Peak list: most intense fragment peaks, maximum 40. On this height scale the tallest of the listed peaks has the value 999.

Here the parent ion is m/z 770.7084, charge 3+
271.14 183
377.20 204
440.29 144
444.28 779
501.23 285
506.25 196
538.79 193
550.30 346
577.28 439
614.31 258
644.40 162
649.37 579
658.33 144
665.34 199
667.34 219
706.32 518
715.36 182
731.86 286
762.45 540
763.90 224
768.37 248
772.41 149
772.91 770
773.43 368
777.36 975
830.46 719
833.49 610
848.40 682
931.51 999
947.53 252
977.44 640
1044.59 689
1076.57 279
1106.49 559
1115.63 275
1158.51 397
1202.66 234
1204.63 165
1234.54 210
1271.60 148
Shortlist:
- EGHLIVLANEQEEAAEAEETK - 0.98
Formula: C97H156N26O39; Calculated monoisotopic mass: 2309.1023 Da; Mass error: +0.5 ppm; Matched intensity: 52%; Cleavages seen: 14 of 20; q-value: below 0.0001; Residues the ladder does not order: E1-I5, E19-K21
Fragment ions: 777.36: y_7, 848.40: y_8, 977.44: y_9, 833.49: b_8, 649.37: b_6, 1106.49: y_10, 762.45: b_7, 706.32: y_6, 577.28: y_5, 550.30: b_5, 731.86: b_13++, 1076.57: b_10, 947.53: b_9, 667.34: b_12++, 1234.54: y_11, 377.20: y_3, 506.25: y_4, 538.79: b_10++, 1204.63: b_11, 658.33: b_12-H2O++

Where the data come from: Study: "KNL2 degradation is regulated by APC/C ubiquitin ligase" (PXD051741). The sample material stems from Arabidopsis thaliana. Recorded for this sample: extract: IgG bead affinity purification, in-gel tryptic digest. Protease: trypsin. Mass spectrometer used: maXis.